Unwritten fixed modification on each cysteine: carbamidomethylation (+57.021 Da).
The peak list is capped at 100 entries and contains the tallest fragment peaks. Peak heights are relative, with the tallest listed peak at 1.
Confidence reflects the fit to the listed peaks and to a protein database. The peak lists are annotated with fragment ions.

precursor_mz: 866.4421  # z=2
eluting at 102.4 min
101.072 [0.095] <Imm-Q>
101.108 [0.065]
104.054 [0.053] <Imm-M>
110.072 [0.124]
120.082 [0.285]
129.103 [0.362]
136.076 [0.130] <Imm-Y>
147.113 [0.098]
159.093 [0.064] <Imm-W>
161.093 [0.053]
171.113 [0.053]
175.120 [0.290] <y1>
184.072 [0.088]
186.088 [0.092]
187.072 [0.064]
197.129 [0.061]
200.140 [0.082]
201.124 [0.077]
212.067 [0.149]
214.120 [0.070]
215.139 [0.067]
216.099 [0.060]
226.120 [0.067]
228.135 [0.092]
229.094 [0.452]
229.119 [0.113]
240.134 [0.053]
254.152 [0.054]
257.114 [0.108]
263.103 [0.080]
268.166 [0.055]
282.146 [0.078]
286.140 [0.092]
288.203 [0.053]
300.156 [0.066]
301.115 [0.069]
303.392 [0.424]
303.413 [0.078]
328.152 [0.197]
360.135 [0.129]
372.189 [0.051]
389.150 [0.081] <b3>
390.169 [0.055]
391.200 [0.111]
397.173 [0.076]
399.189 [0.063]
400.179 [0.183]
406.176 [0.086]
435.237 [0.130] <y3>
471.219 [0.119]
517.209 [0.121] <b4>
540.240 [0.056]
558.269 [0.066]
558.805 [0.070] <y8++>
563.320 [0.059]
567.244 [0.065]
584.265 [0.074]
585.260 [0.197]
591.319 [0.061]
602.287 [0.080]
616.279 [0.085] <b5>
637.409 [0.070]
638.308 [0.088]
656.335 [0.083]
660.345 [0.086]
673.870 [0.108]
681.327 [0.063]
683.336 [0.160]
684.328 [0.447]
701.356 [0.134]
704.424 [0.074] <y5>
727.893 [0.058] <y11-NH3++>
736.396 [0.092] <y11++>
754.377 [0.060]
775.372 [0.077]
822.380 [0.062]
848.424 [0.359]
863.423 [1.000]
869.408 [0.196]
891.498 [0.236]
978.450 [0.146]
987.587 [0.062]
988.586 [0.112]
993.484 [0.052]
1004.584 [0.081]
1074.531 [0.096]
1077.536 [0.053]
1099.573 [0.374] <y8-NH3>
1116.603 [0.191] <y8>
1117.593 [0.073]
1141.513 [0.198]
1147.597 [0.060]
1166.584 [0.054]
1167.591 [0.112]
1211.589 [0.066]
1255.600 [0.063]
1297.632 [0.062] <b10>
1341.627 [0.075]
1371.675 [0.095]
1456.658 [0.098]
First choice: MEQQVPWELRPYR [0.99]
Elemental formula: C78H118N22O21S
Explained intensity: 16%
Cleavages seen: 7 of 12
Observed mass: 1730.870 Da
Stretches of unproven order: M1-E2, P6-E8, L9-R10, P11-Y12

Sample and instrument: The biological material was derived from Drosophila melanogaster. For digestion, trypsin was used. Acquired with HCD fragmentation.